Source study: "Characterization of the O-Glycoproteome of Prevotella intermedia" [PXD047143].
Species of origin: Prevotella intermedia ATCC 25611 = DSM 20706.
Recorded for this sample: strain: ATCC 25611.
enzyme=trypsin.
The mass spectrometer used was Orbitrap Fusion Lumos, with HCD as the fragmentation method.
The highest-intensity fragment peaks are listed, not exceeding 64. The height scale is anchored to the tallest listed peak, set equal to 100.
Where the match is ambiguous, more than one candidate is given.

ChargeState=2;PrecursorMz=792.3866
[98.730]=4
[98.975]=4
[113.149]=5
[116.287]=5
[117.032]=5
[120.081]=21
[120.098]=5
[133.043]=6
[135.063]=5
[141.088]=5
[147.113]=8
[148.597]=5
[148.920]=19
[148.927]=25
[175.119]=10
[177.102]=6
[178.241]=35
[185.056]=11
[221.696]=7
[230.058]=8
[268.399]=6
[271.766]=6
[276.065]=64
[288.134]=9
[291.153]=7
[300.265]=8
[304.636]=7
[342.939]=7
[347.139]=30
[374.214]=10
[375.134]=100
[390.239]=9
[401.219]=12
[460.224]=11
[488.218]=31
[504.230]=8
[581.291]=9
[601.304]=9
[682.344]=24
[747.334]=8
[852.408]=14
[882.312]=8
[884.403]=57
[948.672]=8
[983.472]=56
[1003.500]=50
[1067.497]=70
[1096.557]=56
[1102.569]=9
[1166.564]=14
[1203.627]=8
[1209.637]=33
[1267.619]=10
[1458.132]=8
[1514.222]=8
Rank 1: C(cam)DVILVSDTSM(diox)IAK, strong
PTMs: carbamidomethylation on C1 and dioxidation on M11
Chemical formula: C65H114N16O25S2
Monoisotopic mass: 1582.7582 Da
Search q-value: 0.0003
Neutral mass: 1582.759 Da
Order not shown by the fragments: C1-D2, S7-D8, S10-A13
Fragment annotation: 147.113: y_1; 581.291: y_5; 682.344: y_6; 884.403: y_8; 983.472: y_9; 1096.557: y_10; 1209.637: y_11; 276.065: b_2; 375.134: b_3; 488.218: b_4; 601.304: b_5; 133.043: a_1; 347.139: a_3; 460.224: a_4